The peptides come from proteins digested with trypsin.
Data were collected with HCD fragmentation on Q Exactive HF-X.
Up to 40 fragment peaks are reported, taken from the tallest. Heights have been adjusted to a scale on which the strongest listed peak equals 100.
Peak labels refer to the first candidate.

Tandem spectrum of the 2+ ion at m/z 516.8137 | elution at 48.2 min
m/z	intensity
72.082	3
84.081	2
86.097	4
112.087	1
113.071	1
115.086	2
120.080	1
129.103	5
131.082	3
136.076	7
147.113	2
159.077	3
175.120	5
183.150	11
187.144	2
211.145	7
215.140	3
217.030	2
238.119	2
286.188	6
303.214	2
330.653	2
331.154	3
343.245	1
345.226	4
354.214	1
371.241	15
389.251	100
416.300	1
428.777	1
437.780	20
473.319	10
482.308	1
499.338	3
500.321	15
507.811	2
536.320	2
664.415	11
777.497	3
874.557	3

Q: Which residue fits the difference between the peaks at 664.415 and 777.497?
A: Subtraction gives 113.082, which matches the residue mass of leucine or isoleucine (L/I) (113.084).

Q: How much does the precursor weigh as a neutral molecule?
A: It is 1031.613 Da, since (m/z − 1.00728) × 2 gives that value.

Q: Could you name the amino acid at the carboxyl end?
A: Lysine (K).

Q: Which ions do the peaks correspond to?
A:
mz,ion
389.251,y6++
437.780,y7++
371.241,TLR internal
500.321,y4-NH3
664.415,y5
183.150,PL-CO internal
211.145,PL internal
286.188,y2-NH3
129.103,y1-H2O
86.097,L/I immonium
499.338,y4-H2O
777.497,y6
215.140,TL internal
874.557,y7
131.082,a2
159.077,b2
303.214,y2
187.144,TL-CO internal
84.081,K-NH3 immonium
147.113,y1
238.119,b3-H2O
507.811,precursor-H2O++
416.300,y3
428.777,y7-H2O++
120.080,F immonium
112.087,R-NH3 immonium

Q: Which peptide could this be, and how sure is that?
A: GTPLFTLRK (99%)

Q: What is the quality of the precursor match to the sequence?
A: The error is +0.1 ppm relative to the theoretical m/z of 516.8137.